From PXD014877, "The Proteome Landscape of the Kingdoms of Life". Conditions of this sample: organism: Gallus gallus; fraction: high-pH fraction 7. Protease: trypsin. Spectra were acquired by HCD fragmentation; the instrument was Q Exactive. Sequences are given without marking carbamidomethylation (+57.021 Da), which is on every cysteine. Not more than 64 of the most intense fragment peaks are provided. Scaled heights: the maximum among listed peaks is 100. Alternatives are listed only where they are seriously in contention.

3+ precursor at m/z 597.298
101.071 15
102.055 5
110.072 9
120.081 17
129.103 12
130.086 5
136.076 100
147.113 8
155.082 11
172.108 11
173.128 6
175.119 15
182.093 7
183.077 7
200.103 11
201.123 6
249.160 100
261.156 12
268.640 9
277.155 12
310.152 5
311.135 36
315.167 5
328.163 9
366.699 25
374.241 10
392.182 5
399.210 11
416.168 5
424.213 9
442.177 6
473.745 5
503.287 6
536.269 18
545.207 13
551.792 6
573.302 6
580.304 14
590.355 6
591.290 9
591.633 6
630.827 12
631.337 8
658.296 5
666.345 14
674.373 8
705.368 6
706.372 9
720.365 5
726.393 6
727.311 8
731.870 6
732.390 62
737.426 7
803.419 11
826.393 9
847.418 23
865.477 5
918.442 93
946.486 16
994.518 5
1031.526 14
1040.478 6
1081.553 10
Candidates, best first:
* QAQMATGGVVDPVHSHR	0.99
Modifications: none; Formula: C74H120N26O24S; Theoretical neutral mass: 1788.8689 Da; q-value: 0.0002; Precursor neutral mass: 1788.872 Da; Cleavage: one end was not made by the enzyme; Residues the ladder does not order: Q1-A2, G8-V9, P12-V13, S15-H16
Annotation:
mz,ion
175.119,y1 +R
399.210,y3 +SH
536.269,y4 +H
268.640,y4++
732.390,y6 +PV
366.699,y6++
847.418,y7 +D
424.213,y7++
946.486,y8 +V
473.745,y8++
551.792,y10++ +GV
580.304,y11++ +G
630.827,y12++ +T
666.345,y13++ +A
731.870,y14++ +M
200.103,b2 +QA
328.163,b3 +Q
182.093,b2-H2O
183.077,b2-NH3
310.152,b3-H2O
311.135,b3-NH3
442.177,b4-NH3
826.393,b9-H2O
1040.478,b11-H2O
101.071,a1
172.108,a2
591.290,precursor-H2O+++
315.167,TGGV internal
110.072,H immonium